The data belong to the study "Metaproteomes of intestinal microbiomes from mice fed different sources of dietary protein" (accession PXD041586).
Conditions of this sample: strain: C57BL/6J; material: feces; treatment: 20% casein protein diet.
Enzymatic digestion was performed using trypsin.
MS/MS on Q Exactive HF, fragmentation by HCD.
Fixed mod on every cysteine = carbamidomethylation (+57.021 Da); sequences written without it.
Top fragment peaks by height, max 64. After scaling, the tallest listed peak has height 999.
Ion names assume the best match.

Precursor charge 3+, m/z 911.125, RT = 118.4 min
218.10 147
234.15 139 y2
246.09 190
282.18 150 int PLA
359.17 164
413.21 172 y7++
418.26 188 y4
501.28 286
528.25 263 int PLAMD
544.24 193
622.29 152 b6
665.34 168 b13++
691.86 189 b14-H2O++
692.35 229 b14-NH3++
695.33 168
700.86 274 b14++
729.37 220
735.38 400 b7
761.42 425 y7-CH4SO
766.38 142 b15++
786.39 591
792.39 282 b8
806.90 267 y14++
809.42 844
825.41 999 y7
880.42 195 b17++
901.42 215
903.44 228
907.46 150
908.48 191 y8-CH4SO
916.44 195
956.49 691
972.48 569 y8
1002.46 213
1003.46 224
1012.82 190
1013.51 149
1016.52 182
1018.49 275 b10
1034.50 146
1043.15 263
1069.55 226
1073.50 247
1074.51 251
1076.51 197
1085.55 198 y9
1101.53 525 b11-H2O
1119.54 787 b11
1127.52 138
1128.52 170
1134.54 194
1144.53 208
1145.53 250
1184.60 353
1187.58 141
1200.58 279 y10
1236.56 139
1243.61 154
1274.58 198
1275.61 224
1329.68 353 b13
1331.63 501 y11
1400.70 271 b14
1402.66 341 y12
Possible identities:
  GQLEGHLGPETPLAMDLFPYM[Oxidation]ALSK (98%)
Modifications: oxidation on M21
Molecular formula: C123H191N29O37S2
Monoisotopic mass: 2730.3397 Da
Intensity explained: 51%
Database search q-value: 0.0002
Order taken from the database: G1-H6, P9-E10, P12-L13, P19-M21, A22-L23, S24-K25